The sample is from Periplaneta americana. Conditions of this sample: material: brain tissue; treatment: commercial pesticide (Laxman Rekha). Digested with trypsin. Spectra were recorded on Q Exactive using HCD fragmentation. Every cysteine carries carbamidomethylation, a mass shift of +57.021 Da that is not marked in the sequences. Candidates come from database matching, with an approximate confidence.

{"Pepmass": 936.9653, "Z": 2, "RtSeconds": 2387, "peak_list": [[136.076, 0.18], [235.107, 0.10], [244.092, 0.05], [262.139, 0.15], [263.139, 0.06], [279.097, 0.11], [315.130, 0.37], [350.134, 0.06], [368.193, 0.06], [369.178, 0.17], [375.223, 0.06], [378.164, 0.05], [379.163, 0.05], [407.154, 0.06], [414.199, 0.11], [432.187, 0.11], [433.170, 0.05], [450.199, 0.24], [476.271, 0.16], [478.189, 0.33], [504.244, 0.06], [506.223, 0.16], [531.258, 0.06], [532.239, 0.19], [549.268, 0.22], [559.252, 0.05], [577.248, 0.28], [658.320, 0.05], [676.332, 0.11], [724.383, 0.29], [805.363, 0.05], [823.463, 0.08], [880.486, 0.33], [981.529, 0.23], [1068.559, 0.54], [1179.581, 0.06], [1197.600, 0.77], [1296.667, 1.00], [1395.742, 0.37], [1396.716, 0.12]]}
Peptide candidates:
* AGADYVVESTGVFTTIDK (99%)
Mods: none
Chemical formula: C83H129N19O30
Error: +0.4 ppm
Backbone bonds with an ion: 12 of 17
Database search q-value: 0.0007
Measured neutral mass: 1871.916 Da
Ion assignments: y12 (1296.67) | y11 (1197.60) | y10 (1068.56) | y13 (1395.74) | b4 (315.13) | y8 (880.49) | b5 (478.19) | y6 (724.38) | a5 (450.20) | y9 (981.53) | Y immonium (136.08) | y4 (476.27) | y2 (262.14) | b7 (676.33) | DY internal (279.10) | y7 (823.46) | YV internal (263.14) | y11-H2O (1179.58) | y3 (375.22) | GADY internal (407.15) | ADY internal (350.13) | b6-H2O (559.25) | DYV internal (378.16) | GAD internal (244.09) | b8 (805.36) | b7-H2O (658.32)